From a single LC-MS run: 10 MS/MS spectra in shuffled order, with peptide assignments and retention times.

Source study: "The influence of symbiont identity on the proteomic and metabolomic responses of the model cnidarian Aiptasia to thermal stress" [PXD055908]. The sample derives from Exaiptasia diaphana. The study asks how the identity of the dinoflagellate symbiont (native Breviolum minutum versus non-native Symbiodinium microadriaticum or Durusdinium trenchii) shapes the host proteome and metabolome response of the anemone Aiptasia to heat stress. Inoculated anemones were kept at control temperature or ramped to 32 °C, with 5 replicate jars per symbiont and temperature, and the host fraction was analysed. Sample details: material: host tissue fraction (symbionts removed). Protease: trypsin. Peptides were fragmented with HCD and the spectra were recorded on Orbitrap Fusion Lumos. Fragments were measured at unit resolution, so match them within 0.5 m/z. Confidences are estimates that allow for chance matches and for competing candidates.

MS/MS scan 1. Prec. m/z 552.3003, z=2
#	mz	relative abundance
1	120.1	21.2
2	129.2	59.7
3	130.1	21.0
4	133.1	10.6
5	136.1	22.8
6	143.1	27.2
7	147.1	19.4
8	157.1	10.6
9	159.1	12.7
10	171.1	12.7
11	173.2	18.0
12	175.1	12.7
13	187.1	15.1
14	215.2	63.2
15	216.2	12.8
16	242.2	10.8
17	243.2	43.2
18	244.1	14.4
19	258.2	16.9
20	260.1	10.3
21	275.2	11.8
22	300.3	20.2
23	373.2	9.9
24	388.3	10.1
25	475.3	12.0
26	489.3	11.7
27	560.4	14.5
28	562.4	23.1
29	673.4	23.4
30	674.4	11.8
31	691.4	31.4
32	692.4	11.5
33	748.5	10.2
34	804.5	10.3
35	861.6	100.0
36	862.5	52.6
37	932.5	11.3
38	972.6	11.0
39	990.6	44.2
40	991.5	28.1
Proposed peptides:
#1 IEGLESSLQK - confident
Peak annotations: 147.1 [y1 +K] | 275.2 [y2 +Q] | 388.3 [y3 +L] | 475.3 [y4 +S] | 562.4 [y5 +S] | 691.4 [y6 +E] | 804.5 [y7 +L] | 861.6 [y8 +G] | 990.6 [y9 +E] | 243.2 [b2 +IE] | 300.3 [b3 +G] | 129.2 [y1-H2O] | 258.2 [y2-NH3] | 673.4 [y6-H2O] | 215.2 [a2] | 674.4 [y6-H2O isotope] | 692.4 [y6 isotope] | 862.5 [y8 isotope] | 991.5 [y9 isotope]
Eluted at 29.2 min

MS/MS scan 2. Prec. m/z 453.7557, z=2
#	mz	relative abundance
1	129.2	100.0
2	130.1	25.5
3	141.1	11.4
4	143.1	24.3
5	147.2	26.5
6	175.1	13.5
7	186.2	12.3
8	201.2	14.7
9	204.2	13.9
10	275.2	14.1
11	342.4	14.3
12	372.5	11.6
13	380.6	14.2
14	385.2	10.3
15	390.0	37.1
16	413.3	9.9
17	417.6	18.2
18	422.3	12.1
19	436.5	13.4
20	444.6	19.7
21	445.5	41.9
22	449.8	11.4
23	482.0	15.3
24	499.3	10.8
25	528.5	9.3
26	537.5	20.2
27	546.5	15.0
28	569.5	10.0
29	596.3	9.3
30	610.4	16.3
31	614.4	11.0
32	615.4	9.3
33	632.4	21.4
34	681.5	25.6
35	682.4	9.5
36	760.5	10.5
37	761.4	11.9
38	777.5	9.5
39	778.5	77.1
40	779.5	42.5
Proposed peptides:
#1 KPATSFAGK - confident
Peak annotations: 147.2 [y1 +K] | 204.2 [y2 +G] | 275.2 [y3 +A] | 422.3 [y4 +F] | 610.4 [y6 +TS] | 681.5 [y7 +A] | 778.5 [y8 +P] | 390.0 [y8 2+] | 632.4 [b6] | 760.5 [b8 +AG] | 129.2 [y1-H2O] | 186.2 [y2-H2O] | 761.4 [y8-NH3] | 614.4 [b6-H2O] | 682.4 [y7 isotope] | 779.5 [y8 isotope]
Eluted at 11.3 min

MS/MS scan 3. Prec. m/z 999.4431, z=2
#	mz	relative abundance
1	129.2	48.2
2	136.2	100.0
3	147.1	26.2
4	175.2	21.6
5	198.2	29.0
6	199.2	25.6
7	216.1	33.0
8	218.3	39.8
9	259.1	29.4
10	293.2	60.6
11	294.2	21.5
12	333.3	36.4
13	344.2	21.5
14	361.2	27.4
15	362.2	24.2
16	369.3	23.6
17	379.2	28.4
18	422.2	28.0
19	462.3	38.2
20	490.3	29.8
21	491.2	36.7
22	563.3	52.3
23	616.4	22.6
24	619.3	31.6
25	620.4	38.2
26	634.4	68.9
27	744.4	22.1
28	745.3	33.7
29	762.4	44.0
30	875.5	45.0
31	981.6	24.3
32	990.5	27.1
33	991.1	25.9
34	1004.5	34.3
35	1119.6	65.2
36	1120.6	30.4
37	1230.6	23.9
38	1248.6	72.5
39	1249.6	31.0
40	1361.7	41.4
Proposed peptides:
#1 QSYEELEDELQATEDAK - confident
Peak annotations: 147.1 [y1 +K] | 218.3 [y2 +A] | 333.3 [y3 +D] | 462.3 [y4 +E] | 563.3 [y5 +T] | 634.4 [y6 +A] | 762.4 [y7 +Q] | 875.5 [y8 +L] | 1004.5 [y9 +E] | 1119.6 [y10 +D] | 1248.6 [y11 +E] | 1361.7 [y12 +L] | 216.1 [b2 +QS] | 379.2 [b3 +Y] | 129.2 [y1-H2O] | 616.4 [y6-H2O] | 744.4 [y7-H2O] | 1230.6 [y11-H2O] | 198.2 [b2-H2O] | 361.2 [b3-H2O] | 490.3 [b4-H2O] | 491.2 [b4-NH3] | 619.3 [b5-H2O] | 620.4 [b5-NH3] | 990.5 [precursor-H2O 2+] | 136.2 [Y immonium] | 1120.6 [y10 isotope] | 1249.6 [y11 isotope]
Eluted at 56.4 min

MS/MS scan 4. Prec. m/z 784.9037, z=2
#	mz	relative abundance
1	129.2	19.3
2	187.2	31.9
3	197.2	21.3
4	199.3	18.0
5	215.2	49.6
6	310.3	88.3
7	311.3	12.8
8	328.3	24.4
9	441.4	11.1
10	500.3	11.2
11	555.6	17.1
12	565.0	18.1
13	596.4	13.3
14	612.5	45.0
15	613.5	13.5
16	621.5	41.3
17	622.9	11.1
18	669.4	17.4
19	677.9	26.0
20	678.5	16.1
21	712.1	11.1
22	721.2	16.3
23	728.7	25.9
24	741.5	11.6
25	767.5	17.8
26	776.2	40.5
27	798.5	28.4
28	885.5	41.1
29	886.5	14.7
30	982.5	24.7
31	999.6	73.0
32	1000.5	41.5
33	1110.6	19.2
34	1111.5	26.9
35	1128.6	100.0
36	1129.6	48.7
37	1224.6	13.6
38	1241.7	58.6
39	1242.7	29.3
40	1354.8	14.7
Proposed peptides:
#1 LTIIENSGEGHRDK - confident
Peak annotations: 612.5 [y5] | 741.5 [y6 +E] | 798.5 [y7 +G] | 885.5 [y8 +S] | 999.6 [y9 +N] | 500.3 [y9 2+] | 1128.6 [y10 +E] | 565.0 [y10 2+] | 1241.7 [y11 +I] | 621.5 [y11 2+] | 1354.8 [y12 +I] | 677.9 [y12 2+] | 728.7 [y13 2+ +T] | 215.2 [b2 +LT] | 328.3 [b3 +I] | 441.4 [b4 +I] | 712.1 [b13 2+] | 129.2 [y1-H2O] | 982.5 [y9-NH3] | 1110.6 [y10-H2O] | 1111.5 [y10-NH3] | 1224.6 [y11-NH3] | 197.2 [b2-H2O] | 310.3 [b3-H2O] | 187.2 [a2] | 776.2 [precursor-H2O 2+] | 613.5 [y5 isotope] | 886.5 [y8 isotope] | 1000.5 [y9 isotope] | 1129.6 [y10 isotope] | 1242.7 [y11 isotope]
Eluted at 15.4 min

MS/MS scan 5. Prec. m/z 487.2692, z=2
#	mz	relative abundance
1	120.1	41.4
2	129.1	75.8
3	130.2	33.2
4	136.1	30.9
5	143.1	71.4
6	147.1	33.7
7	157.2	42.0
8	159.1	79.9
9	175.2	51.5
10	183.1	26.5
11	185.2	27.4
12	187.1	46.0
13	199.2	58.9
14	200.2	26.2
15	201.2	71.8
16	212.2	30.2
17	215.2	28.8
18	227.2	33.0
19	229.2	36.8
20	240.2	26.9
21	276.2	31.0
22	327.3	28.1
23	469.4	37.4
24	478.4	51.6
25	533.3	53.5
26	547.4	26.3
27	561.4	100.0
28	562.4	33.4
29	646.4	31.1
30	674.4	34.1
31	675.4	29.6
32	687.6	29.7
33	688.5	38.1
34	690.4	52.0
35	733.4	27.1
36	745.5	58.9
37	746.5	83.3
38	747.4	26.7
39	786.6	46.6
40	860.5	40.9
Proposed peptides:
#1 EVAIGVETR - confident
Peak annotations: 175.2 [y1 +R] | 276.2 [y2 +T] | 561.4 [y5 +GVE] | 674.4 [y6 +I] | 745.5 [y7 +A] | 229.2 [b2 +EV] | 157.2 [y1-H2O] | 201.2 [a2] | 478.4 [precursor-H2O 2+] | 562.4 [y5 isotope]
Eluted at 23.9 min

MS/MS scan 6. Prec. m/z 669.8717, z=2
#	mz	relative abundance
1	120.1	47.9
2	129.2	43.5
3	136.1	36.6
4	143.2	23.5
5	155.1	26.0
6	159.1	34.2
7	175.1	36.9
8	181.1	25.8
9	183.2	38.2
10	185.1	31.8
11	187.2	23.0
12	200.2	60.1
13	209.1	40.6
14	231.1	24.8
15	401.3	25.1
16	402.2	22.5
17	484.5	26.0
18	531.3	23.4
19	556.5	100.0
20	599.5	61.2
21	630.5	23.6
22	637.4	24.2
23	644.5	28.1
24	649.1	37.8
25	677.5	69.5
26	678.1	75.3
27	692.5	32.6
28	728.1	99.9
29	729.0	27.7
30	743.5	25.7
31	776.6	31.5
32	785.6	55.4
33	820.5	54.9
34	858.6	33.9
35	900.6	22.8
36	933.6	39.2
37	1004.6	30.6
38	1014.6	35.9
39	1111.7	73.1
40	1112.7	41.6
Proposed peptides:
#1 NLPGVDLLQVDR - confident
Peak annotations: 175.1 [y1 +R] | 630.5 [y5] | 743.5 [y6 +L] | 858.6 [y7 +D] | 1014.6 [y9 +GV] | 1111.7 [y10 +P] | 556.5 [y10 2+] | 200.2 [a2] | 1112.7 [y10 isotope]
Eluted at 59.1 min

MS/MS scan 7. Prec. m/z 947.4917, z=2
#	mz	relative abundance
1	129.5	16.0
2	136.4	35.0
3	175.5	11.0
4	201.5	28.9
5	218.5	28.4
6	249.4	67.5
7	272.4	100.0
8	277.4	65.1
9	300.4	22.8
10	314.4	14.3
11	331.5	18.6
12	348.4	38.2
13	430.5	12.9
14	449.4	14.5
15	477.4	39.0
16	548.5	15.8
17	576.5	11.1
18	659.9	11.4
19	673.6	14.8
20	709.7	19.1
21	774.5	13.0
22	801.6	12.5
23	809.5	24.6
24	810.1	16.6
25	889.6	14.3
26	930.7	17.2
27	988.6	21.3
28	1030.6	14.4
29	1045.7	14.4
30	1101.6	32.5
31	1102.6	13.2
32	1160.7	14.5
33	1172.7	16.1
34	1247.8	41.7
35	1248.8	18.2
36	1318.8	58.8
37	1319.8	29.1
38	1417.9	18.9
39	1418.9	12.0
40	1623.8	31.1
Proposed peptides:
#1 YLAEVASDDEKKDVIAK - confident
Peak annotations: 218.5 [y2 +AK] | 331.5 [y3 +I] | 430.5 [y4 +V] | 673.6 [y6 +KD] | 801.6 [y7 +K] | 930.7 [y8 +E] | 1045.7 [y9 +D] | 1160.7 [y10 +D] | 1247.8 [y11 +S] | 1318.8 [y12 +A] | 659.9 [y12 2+] | 1417.9 [y13 +V] | 709.7 [y13 2+] | 809.5 [y15 2+ +AE] | 277.4 [b2 +YL] | 348.4 [b3 +A] | 477.4 [b4 +E] | 576.5 [b5 +V] | 314.4 [y3-NH3] | 249.4 [a2] | 449.4 [a4] | 548.5 [a5] | 1248.8 [y11 isotope] | 1319.8 [y12 isotope] | 1418.9 [y13 isotope]
Eluted at 26.3 min

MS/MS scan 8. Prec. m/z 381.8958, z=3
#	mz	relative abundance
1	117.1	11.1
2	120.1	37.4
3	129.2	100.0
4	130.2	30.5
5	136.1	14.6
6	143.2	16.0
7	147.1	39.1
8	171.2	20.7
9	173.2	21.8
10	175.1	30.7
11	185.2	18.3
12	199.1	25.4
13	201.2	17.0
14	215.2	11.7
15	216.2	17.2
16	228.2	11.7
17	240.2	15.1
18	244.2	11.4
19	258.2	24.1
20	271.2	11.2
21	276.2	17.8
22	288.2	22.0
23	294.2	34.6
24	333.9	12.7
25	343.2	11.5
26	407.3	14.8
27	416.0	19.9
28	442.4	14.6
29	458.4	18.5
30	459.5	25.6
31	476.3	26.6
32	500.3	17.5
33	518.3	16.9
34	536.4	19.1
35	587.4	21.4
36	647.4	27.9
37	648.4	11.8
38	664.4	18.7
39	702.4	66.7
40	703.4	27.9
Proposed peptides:
#1 ILSKDEAVLR - confident
Peak annotations: 175.1 [y1 +R] | 288.2 [y2 +L] | 458.4 [y4 +AV] | 587.4 [y5 +E] | 294.2 [y5 2+] | 702.4 [y6 +D] | 416.0 [y7 2+ +K] | 459.5 [y8 2+ +S] | 442.4 [b4] | 271.2 [y2-NH3] | 476.3 [b9-H2O 2+] | 199.1 [a2] | 703.4 [y6 isotope]
Eluted at 21.2 min

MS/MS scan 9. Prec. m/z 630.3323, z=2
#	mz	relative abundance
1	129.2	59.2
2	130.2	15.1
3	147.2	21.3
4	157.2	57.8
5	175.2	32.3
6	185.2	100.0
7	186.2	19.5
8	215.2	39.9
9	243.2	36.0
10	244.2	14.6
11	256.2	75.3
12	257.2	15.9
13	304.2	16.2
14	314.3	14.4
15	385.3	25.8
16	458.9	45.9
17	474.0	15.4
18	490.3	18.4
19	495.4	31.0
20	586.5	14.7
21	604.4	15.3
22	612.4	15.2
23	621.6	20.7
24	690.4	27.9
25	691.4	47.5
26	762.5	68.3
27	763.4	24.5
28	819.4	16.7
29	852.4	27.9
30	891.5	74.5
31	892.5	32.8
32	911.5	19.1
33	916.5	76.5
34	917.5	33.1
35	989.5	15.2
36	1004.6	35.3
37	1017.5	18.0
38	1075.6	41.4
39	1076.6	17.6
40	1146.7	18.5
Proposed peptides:
#1 IAALEASNSQQK - confident
Peak annotations: 147.2 [y1 +K] | 490.3 [y4 +SQQ] | 604.4 [y5 +N] | 691.4 [y6 +S] | 762.5 [y7 +A] | 891.5 [y8 +E] | 1004.6 [y9 +L] | 1075.6 [y10 +A] | 1146.7 [y11 +A] | 185.2 [b2 +IA] | 256.2 [b3 +A] | 129.2 [y1-H2O] | 385.3 [y3-H2O] | 157.2 [a2] | 621.6 [precursor-H2O 2+] | 763.4 [y7 isotope] | 892.5 [y8 isotope] | 1076.6 [y10 isotope]
Eluted at 16.5 min

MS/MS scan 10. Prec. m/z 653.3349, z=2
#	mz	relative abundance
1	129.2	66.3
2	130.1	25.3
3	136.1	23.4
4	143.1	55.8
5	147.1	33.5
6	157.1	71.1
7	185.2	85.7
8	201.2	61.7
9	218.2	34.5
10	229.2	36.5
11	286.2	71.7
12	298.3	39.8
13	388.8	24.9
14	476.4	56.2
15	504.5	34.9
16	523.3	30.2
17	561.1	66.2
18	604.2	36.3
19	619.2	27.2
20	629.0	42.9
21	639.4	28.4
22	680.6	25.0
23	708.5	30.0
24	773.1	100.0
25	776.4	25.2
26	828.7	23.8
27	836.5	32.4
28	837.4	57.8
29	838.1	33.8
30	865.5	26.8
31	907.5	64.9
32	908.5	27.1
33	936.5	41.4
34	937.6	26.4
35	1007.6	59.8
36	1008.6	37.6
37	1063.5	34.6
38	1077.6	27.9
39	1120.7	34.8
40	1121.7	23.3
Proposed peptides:
#1 DLGLAQNASTSTK - confident
Peak annotations: 147.1 [y1 +K] | 523.3 [y5] | 708.5 [y7 +NA] | 836.5 [y8 +Q] | 907.5 [y9 +A] | 1077.6 [y11 +GL] | 229.2 [b2 +DL] | 286.2 [b3 +G] | 129.2 [y1-H2O] | 201.2 [a2] | 908.5 [y9 isotope]
Eluted at 25.5 min